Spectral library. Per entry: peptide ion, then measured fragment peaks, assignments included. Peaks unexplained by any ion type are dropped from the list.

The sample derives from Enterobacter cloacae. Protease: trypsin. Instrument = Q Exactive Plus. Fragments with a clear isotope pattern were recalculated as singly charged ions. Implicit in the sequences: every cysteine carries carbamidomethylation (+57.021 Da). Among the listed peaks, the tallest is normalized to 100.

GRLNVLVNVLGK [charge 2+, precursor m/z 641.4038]
129.1027: 100 y1-H2O | 130.0869: 28 y1-NH3 | 147.1133: 61 y1
186.1243: 20 y2-H2O | 187.1083: 12 y2-NH3 | 204.1351: 86 y2
317.2187: 30 y3 | 376.7435: 12 b7++ | 433.7652: 17 b8++
483.2982: 11 b9++ | 653.4083: 27 b6 | 752.4721: 20 b7
866.5236: 78 b8 | 937.5945: 41 a9 | 965.5920: 41 b9
1050.6753: 27 a10 | 1078.6672: 48 b10
Confidence: almost certain, 99%

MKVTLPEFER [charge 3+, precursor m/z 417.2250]
102.0555: 5 Imm-E | 104.0534: 9 Imm-M | 120.0812: 27 Imm-F
158.0926: 11 y1-NH3 | 175.1193: 59 y1 | 260.1429: 6 b2
304.1613: 5 y2 | 400.2244: 5 b7++ | 451.2310: 44 y3
460.2623: 7 b4 | 562.2611: 12 y4-H2O | 573.3436: 9 b5
580.2735: 49 y4 | 659.3168: 10 y5-H2O | 677.3260: 100 y5
Confidence: almost certain, 99%

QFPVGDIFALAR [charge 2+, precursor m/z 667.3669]
101.0715: 2 a1 | 120.0812: 9 Imm-F | 169.1338: 20 internal PV-CO
175.1193: 8 y1 | 197.1289: 8 internal PV | 246.1571: 2 y2
248.1397: 26 a2 | 254.1507: 2 internal PVG | 258.1241: 13 b2-H2O
276.1348: 6 b2 | 356.1613: 5 b3-NH3 | 359.2410: 2 y3
369.1775: 9 internal PVGD | 373.1870: 1 b3 | 430.2784: 4 y4
455.2266: 1 b4-NH3 | 482.2620: 2 internal PVGDI | 577.3472: 10 y5
627.2807: 1 b6-NH3 | 690.4305: 16 y6 | 805.4589: 6 y7
862.4795: 46 y8 | 961.5481: 16 y9 | 1040.5902: 1 y10-H2O
1041.5784: 2 y10-NH3 | 1058.6007: 100 y10 | 1205.6667: 1 y11
Confidence: almost certain, 99%

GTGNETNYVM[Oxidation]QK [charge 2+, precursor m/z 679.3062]
102.0558: 8 Imm-E | 129.1030: 22 y1-H2O | 130.0867: 7 y1-NH3
131.0823: 32 a2 | 136.0761: 28 Imm-Y | 141.0667: 16 b2-H2O
147.1136: 19 y1 | 159.0770: 41 b2 | 172.0726: 15 internal GN
198.0885: 25 b3-H2O | 244.0938: 14 internal NE | 257.1624: 10 y2-H2O
258.1468: 19 y2-NH3 | 273.1200: 10 internal TGN | 275.1730: 20 y2
312.1314: 8 b4-H2O | 313.1161: 12 b4-NH3 | 330.1403: 8 b4
358.2108: 17 y3-CH4SO | 410.1783: 13 internal YVM[Oxidation] | 422.2084: 100 y3
442.1588: 14 b5-NH3 | 457.2802: 13 y4-CH4SO | 459.1865: 9 b5
521.2767: 60 y4 | 620.3461: 16 y5-CH4SO | 684.3399: 57 y5
734.3853: 15 y6-CH4SO | 798.3822: 53 y6 | 835.4349: 43 y7-CH4SO
899.4319: 91 y7 | 964.4772: 11 y8-CH4SO | 1010.4605: 10 y8-H2O
1028.4712: 23 y8 | 1078.5183: 9 y9-CH4SO
Confidence: almost certain, 99%

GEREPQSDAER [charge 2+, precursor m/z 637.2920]
175.1194: 4 y1 | 375.2000: 5 y3 | 472.2143: 1 b4
802.3703: 4 y7 | 899.3871: 5 b8 | 931.4197: 1 y8
1087.5175: 3 y9 | 1099.4679: 2 b10 | 1273.5793: 100 precursor
Confidence: almost certain, 99%

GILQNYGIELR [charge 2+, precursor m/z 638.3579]
101.0716: 14 Imm-Q | 102.0556: 10 Imm-E | 136.0759: 25 Imm-Y
143.1183: 44 a2 | 158.0929: 3 y1-NH3 | 171.1132: 30 b2
175.1195: 24 y1 | 242.1503: 27 internal LQ | 243.1094: 6 internal QN
278.1146: 3 internal NY | 284.1971: 12 b3 | 288.2036: 20 y2
356.1941: 5 internal LQN | 417.2473: 19 y3 | 530.3320: 8 y4
587.3533: 54 y5 | 750.4164: 42 y6 | 847.4323: 9 y7-NH3
864.4592: 100 y7 | 974.5075: 24 y8-H2O | 975.4946: 27 y8-NH3
992.5176: 58 y8 | 1088.5725: 5 y9-NH3 | 1105.6031: 24 y9
Confidence: almost certain, 99%